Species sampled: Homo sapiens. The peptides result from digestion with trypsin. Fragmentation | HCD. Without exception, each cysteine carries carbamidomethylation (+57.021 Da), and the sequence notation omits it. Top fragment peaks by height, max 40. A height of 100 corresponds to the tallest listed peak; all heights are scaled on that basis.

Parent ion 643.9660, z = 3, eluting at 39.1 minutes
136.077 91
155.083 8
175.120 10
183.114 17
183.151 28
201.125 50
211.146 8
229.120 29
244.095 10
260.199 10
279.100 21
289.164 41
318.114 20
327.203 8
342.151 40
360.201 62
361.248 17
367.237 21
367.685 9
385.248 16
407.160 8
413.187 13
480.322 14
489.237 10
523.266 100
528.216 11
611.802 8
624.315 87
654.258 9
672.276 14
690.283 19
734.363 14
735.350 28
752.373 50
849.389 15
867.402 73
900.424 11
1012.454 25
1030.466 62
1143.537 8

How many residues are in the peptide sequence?
18 amino acid residues.

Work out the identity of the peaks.
523.266 y5
136.077 Y immonium
624.315 y6
867.402 y8
1030.466 y9
360.201 y4
752.373 y7
201.125 a2
289.164 y3
342.151 b3-H2O
229.120 b2
735.350 y7-NH3
183.151 internal PI-CO
1012.454 y9-H2O
279.100 internal YD
318.114 internal MAD
690.283 b7
849.389 y8-H2O
672.276 b7-H2O
734.363 y7-H2O
413.187 b4-H2O
900.424 b9
528.216 b5-H2O
489.237 internal PIYD
244.095 internal DQ
175.120 y1
367.685 y7-H2O++
407.160 internal YDQ
211.146 internal PI
155.083 internal GP
611.802 y11-H2O++

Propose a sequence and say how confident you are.
1. Q(+0.98)VMADSGPIYDQTYAGGR | firm

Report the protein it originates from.
Thrombospondin-2 (THBS2, P35442), residues 1132 to 1149.

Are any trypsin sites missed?
Missed cleavages: none.

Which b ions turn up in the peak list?
b2, b7 and b9.